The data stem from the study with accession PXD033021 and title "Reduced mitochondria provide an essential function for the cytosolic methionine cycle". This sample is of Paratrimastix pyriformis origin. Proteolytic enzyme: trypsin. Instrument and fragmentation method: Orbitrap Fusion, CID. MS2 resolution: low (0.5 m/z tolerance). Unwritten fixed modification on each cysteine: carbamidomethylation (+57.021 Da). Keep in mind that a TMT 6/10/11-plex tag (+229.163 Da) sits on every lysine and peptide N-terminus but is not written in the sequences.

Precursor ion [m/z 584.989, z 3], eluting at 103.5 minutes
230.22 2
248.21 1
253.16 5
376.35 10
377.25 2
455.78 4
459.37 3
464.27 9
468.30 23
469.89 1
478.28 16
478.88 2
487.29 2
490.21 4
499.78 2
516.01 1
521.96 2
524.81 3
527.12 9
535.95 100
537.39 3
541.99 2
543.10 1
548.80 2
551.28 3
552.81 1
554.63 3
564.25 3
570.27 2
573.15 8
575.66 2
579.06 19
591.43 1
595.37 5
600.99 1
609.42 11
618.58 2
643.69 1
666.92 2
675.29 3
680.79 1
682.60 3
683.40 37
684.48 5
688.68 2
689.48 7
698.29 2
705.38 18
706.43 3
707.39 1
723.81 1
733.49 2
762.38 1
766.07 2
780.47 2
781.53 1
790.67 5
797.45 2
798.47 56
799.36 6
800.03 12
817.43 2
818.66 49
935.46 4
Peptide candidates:
1. FLTNLHDFCK | firm
PTMs: only the fixed ones; Formula: C75[13C]8H127N17[15N]2O20S; Matched intensity: 74%; Backbone bonds with an ion: 7 of 9; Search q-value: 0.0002; Protein: DNA-directed RNA polymerase subunit (PAPYR_1199, A0ABQ8UWU1); Precursor neutral mass: 1751.945 Da; Stretches of unproven order: F1-L2, T3-N4
Peak annotations: [(376.35, "y1+"), (683.40, "y3+"), (798.47, "y4+"), (935.46, "y5+"), (468.30, "y5++"), (524.81, "y6++"), (490.21, "b2+"), (705.38, "b4+"), (818.66, "b5+"), (478.28, "b6++"), (535.95, "b7++"), (609.42, "b8++"), (780.47, "y4-H2O+"), (579.06, "parent-H2O+++"), (684.48, "y3+ 13C"), (706.43, "b4+ 13C"), (781.53, "y4-H2O+ 13C"), (799.36, "y4+ 13C")]